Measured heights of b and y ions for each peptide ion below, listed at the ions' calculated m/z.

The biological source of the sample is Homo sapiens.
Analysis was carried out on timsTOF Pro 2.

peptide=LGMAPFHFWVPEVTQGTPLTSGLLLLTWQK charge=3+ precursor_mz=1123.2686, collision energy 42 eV
1469.873, 43 (y13+)
1403.754, 65 (b26++)
1283.639, 49 (b11+)
1259.736, 19 (y11+)
1186.587, 36 (b10+)
1091.609, 77 (y20++)
998.493, 8 (b18++)
949.967, 38 (b17++)
901.551, 32 (y7+)
878.504, 82 (y16++)
785.964, 58 (y14++)
756.379, 100 (b13++)
735.440, 48 (y13++)
675.382, 48 (y5+)
338.195, 8 (y5++)

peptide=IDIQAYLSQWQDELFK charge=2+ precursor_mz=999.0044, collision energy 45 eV
1655.806, 31 (y13+)
1527.748, 32 (y12+)
1456.711, 30 (y11+)
1346.674, 52 (b11+)
1293.647, 38 (y10+)
1218.615, 23 (b10+)
1180.563, 68 (y9+)
1093.531, 32 (y8+)
1032.536, 72 (b9+)
965.473, 38 (y7+)
904.477, 32 (b8+)
817.445, 41 (b7+)
779.393, 46 (y6+)
704.361, 100 (b6+)
651.335, 57 (y5+)
541.298, 64 (b5+)
536.308, 42 (y4+)
470.261, 52 (b4+)
407.265, 48 (y3+)
342.202, 67 (b3+)
294.181, 73 (y2+)
229.118, 72 (b2+)

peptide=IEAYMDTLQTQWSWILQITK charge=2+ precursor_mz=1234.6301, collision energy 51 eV
1531.827, 8 (y12+)
1480.678, 8 (b12+)
1403.768, 8 (y11+)
1174.662, 47 (y9+)
1166.540, 39 (b10+)
1065.492, 56 (b9+)
988.583, 61 (y8+)
937.434, 32 (b8+)
901.551, 54 (y7+)
824.349, 48 (b7+)
723.302, 46 (b6+)
715.471, 43 (y6+)
608.275, 96 (b5+)
602.387, 58 (y5+)
489.303, 100 (y4+)
477.234, 87 (b4+)
361.245, 80 (y3+)
248.160, 60 (y2+)

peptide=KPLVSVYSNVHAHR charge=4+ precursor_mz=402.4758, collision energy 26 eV
983.481, 44 (y8+)
820.417, 36 (y7+)
733.385, 10 (y6+)
691.370, 40 (y12++)
624.408, 29 (b6+)
619.342, 27 (y5+)
541.778, 32 (y9++)
525.340, 22 (b5+)
520.274, 37 (y4+)
492.244, 100 (y8++)
438.307, 31 (b4+)
410.712, 54 (y7++)
394.239, 48 (b7++)
383.215, 42 (y3+)
367.196, 54 (y6++)
339.239, 51 (b3+)
312.178, 51 (y2+)
310.175, 48 (y5++)
260.641, 40 (y4++)

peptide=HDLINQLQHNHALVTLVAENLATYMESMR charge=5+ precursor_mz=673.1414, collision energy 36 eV
1101.507, 31 (y9+)
1099.564, 24 (b9+)
1074.071, 51 (b19++)
988.423, 41 (y8+)
974.032, 26 (b17++)
924.497, 49 (b16++)
917.386, 54 (y7+)
867.955, 37 (b15++)
834.447, 38 (b7+)
817.432, 64 (b14++)
816.338, 51 (y6+)
767.897, 24 (b13++)
721.363, 20 (b6+)
711.355, 33 (b12++)
675.837, 60 (b11++)
653.275, 100 (y5+)
607.307, 50 (b10++)
593.304, 30 (b5+)
522.234, 39 (y4+)
494.715, 44 (y8++)
479.261, 34 (b4+)
393.191, 23 (y3+)
366.177, 30 (b3+)
253.093, 45 (b2+)

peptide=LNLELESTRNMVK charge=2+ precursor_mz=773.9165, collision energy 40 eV
1319.699, 15 (y11+)
1206.615, 22 (y10+)
1077.572, 56 (y9+)
964.488, 40 (y8+)
470.261, 49 (b4+)
341.218, 96 (b3+)
246.181, 100 (y2+)
228.134, 42 (b2+)

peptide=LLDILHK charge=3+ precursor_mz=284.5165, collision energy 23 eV
625.367, 100 (y5+)
510.340, 65 (y4+)
397.256, 61 (y3+)
284.172, 73 (y2+)
227.175, 68 (b2+)

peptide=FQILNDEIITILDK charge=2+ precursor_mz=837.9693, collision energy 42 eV
1413.799, 19 (b12+)
1399.804, 52 (y12+)
1300.715, 17 (b11+)
1286.720, 23 (y11+)
1187.631, 17 (b10+)
1173.636, 91 (y10+)
1059.593, 50 (y9+)
973.499, 25 (b8+)
944.566, 6 (y8+)
860.415, 43 (b7+)
815.524, 30 (y7+)
731.372, 14 (b6+)
702.440, 57 (y6+)
616.345, 26 (b5+)
589.356, 33 (y5+)
502.302, 16 (b4+)
488.308, 44 (y4+)
389.218, 100 (b3+)
375.224, 56 (y3+)
276.134, 29 (b2+)
262.140, 27 (y2+)

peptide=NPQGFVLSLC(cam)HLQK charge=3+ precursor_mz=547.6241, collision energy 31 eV
1429.762, 5 (y12+)
1301.703, 2 (y11+)
1116.551, 9 (b10+)
1097.614, 5 (y9+)
998.545, 56 (y8+)
956.520, 5 (b9+)
885.461, 59 (y7+)
843.436, 9 (b8+)
798.429, 25 (y6+)
763.911, 22 (y13++)
756.404, 16 (b7+)
747.880, 11 (b13++)
715.385, 23 (y12++)
685.345, 100 (y5+)
683.850, 7 (b12++)
651.355, 11 (y11++)
643.320, 23 (b6+)
627.308, 3 (b11++)
622.845, 27 (y10++)
549.310, 25 (y9++)
544.251, 53 (b5+)
525.314, 16 (y4+)
499.776, 29 (y8++)
443.234, 16 (y7++)
399.718, 11 (y6++)
397.183, 9 (b4+)
388.255, 10 (y3+)
343.176, 15 (y5++)
340.162, 22 (b3+)
275.171, 23 (y2+)
212.103, 7 (b2+)

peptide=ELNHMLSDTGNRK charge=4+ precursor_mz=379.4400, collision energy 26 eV
1021.510, 24 (y9+)
890.469, 32 (y8+)
777.385, 55 (y7+)
690.353, 53 (y6+)
625.276, 5 (b5+)
575.326, 89 (y5+)
494.236, 5 (b4+)
474.278, 100 (y4+)
417.257, 72 (y3+)
389.196, 70 (y7++)
345.680, 53 (y6++)
288.167, 38 (y5++)

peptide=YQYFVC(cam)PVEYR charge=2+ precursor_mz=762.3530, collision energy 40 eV
1232.577, 44 (y9+)
1186.524, 37 (b9+)
1069.514, 17 (y8+)
922.445, 58 (y7+)
823.377, 91 (y6+)
701.329, 56 (b5+)
663.346, 29 (y5+)
602.261, 63 (b4+)
455.193, 42 (b3+)
338.182, 100 (y2+)
292.129, 67 (b2+)

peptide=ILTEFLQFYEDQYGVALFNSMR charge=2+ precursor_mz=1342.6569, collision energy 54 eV
1529.705, 25 (y13+)
1400.663, 10 (y12+)
1399.678, 23 (b11+)
1284.651, 28 (b10+)
1157.577, 27 (y10+)
994.514, 100 (y9+)
992.545, 11 (b8+)
937.492, 9 (y8+)
845.477, 42 (b7+)
838.424, 42 (y7+)
767.387, 23 (y6+)
717.418, 25 (b6+)
654.303, 31 (y5+)
604.334, 20 (b5+)
507.234, 30 (y4+)
457.266, 29 (b4+)
393.191, 39 (y3+)

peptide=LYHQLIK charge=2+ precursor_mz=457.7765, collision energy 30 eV
801.462, 23 (y6+)
655.356, 48 (b5+)
638.398, 100 (y5+)
542.272, 52 (b4+)
501.340, 52 (y4+)
414.214, 28 (b3+)
373.281, 66 (y3+)

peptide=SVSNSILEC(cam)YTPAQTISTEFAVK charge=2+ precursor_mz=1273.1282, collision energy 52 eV
1291.689, 45 (y12+)
1254.567, 43 (b11+)
1194.636, 10 (y11+)
995.541, 72 (y9+)
990.456, 87 (b9+)
830.425, 70 (b8+)
781.409, 38 (y7+)
475.215, 88 (b5+)
464.287, 100 (y4+)